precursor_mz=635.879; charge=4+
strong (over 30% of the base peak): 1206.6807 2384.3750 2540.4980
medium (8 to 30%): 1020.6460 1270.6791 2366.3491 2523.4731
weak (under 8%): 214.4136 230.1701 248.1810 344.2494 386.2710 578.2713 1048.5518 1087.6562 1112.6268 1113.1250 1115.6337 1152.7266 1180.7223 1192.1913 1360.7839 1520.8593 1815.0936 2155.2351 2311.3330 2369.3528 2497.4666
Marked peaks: 230.1701 = intact tag, 386.2710 = b1, 1020.6460 = y5, 1152.7266 = a6, 1180.7223 = b6, 1360.7839 = y8, 1520.8593 = b9, 1815.0936 = y10, 2155.2351 = y13, 2540.4980 = parent
First choice: (+229.16)-RPENPK(+229.16)PQDGK(+229.16)ETK(+229.16) (0.90)
Modified residues: a TMT 6/10/11-plex tag on the N-terminus, a TMT 6/10/11-plex tag on K6, a TMT 6/10/11-plex tag on K11 and a TMT 6/10/11-plex tag on K14
Molecular formula: C100[13C]16H194N26[15N]4O32
Monoisotopic mass: 2539.4894 Da
Bond coverage: 4 of 13
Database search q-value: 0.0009
Order not shown by the fragments: P2-N4, P5-K6, P7-D9, G10-K14

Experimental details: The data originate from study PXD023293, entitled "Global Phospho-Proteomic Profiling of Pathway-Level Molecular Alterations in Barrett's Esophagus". The material is from Homo sapiens. Sample conditions: material: esophageal biopsy; multiplexed: Barrett's esophagus, paired adjacent normal and non-Barrett's control biopsies. The digest was prepared with trypsin. MS used: Q Exactive HF-X. Fragment peaks have been charge-reduced to 1+ wherever their charge could be determined.